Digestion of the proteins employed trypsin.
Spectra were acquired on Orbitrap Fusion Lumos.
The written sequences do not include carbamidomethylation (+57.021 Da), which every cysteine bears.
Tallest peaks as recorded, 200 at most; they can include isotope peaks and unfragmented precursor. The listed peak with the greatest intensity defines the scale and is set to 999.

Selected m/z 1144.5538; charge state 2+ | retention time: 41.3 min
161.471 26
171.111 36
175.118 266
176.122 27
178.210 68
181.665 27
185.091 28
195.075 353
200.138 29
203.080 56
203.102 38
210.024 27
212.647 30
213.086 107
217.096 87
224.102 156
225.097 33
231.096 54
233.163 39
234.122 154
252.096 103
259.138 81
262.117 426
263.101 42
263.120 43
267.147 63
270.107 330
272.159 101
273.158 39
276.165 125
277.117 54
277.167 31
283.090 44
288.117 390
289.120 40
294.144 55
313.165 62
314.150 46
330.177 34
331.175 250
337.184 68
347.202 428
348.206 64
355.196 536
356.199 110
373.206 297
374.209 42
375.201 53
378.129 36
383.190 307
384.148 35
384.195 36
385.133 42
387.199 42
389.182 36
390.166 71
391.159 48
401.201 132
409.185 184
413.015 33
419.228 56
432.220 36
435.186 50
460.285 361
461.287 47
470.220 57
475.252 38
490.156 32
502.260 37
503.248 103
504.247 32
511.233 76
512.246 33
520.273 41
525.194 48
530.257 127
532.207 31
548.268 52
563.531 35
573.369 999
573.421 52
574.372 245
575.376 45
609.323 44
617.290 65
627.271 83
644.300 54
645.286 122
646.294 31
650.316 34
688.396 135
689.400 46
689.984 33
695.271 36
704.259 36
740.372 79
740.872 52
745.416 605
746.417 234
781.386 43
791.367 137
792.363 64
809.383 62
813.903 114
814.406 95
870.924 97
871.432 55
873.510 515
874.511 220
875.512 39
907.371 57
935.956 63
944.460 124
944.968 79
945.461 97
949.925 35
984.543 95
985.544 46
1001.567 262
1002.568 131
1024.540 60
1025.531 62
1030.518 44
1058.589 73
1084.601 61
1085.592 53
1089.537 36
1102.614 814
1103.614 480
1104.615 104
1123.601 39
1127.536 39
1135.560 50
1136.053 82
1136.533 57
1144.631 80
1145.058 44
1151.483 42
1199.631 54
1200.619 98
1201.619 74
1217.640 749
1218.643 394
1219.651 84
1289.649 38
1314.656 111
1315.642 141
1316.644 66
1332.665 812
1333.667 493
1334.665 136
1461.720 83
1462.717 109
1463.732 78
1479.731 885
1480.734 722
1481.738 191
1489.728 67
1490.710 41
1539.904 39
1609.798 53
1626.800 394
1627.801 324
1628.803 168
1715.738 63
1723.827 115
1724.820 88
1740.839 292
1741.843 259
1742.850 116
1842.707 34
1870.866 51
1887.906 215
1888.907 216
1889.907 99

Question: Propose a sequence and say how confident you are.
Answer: ETGIFNFFDDTQKGDIIATR
Reliability: almost certain

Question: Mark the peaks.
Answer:
* 573.369 = y5
* 1479.731 = y13
* 1102.614 = y10
* 1332.665 = y12
* 1217.640 = y11
* 1480.734 = y13 isotope
* 745.416 = y7
* 873.510 = y8
* 1333.667 = y12 isotope
* 1103.614 = y10 isotope
* 347.202 = y3
* 262.117 = int. FN
* 1218.643 = y11 isotope
* 1626.800 = y14
* 288.117 = b3
* 460.285 = y4
* 270.107 = b3-H2O
* 1627.801 = y14 isotope
* 383.190 = b4-H2O
* 373.206 = a4
* 1740.839 = y15
* 175.118 = y1
* 1001.567 = y9
* 1741.843 = y15 isotope
* 574.372 = y5 isotope
* 746.417 = y7 isotope
* 874.511 = y8 isotope
* 1888.907 = y16 isotope
* 1887.906 = y16
* 1481.738 = y13 2nd isotope
* 409.185 = int. FNF
* 1628.803 = y14 2nd isotope
* 234.122 = int. FN-CO
* 1315.642 = y12-NH3
* 791.367 = b7-H2O
* 1334.665 = y12 2nd isotope
* 688.396 = y6
* 401.201 = b4
* 1002.568 = y9 isotope
* 530.257 = b5-H2O
* 276.165 = y2
* 944.460 = y16++
* 645.286 = b6-NH3
* 1742.850 = y15 2nd isotope
* 1723.827 = y15-NH3
* 813.903 = y14++
* 1314.656 = y12-H2O
* 1462.717 = y13-NH3
* 213.086 = b2-H2O
* 1104.615 = y10 2nd isotope
* 272.159 = int. TGI
* 1889.907 = y16 2nd isotope
* 1200.619 = y11-NH3
* 945.461 = y16++ 2nd isotope
* 870.924 = y15++
* 984.543 = y9-NH3
* 814.406 = y14++ isotope
* 1724.820 = y15-NH3 isotope
* 1219.651 = y11 2nd isotope
* 1461.720 = y13-H2O
* 1136.053 = parent-H2O++ isotope
* 259.138 = y2-NH3
* 740.372 = y13++
* 944.968 = y16++ isotope
* 1463.732 = y13-NH3 isotope
* 1201.619 = y11-NH3 isotope
* 1316.644 = y12-NH3 isotope
* 348.206 = y3 isotope
* 792.363 = b7-H2O isotope
* 1715.738 = b15
* 809.383 = b7
* 1084.601 = y10-H2O
* 419.228 = int. TGIF
* 871.432 = y15++ isotope
* 231.096 = b2
* 644.300 = b6-H2O
* 1199.631 = y11-H2O
* 375.201 = int. IFN
* 548.268 = b5
* 740.872 = y13++ isotope
* 1135.560 = parent-H2O++
* 525.194 = int. FFDD
* 461.287 = y4 isotope
* 689.400 = y6 isotope
* 985.544 = y9-NH3 isotope
* 575.376 = y5 2nd isotope
* 609.323 = y11++
* 263.120 = int. FN isotope
* 781.386 = a7
* 374.209 = a4 isotope
* 263.101 = int. FD
* 520.273 = a5
* 289.120 = b3 isotope
* 875.512 = y8 2nd isotope
* 203.102 = a2
* 432.220 = int. GIFN
* 171.111 = int. GI
* 384.195 = b4-H2O isotope
* 378.129 = int. FDD
* 330.177 = y3-NH3
* 277.167 = y2 isotope
* 646.294 = b6-NH3 isotope
* 176.122 = y1 isotope

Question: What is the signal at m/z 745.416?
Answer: The m/z 745.416 peak is y7, meaning the last 7 residues (GDIIATR), charge 1+.

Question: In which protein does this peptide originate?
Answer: Antitoxin component YwqK of YwqJK toxin-antitoxin module (Fjoh_2385, A5FHA6), residues 57 to 76.

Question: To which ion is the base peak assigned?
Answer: m/z 573.369 is labelled y5, which refers to the last 5 residues (IIATR), charge 1+.

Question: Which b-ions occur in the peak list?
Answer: b2, b3, b4, b5, b7 and b15.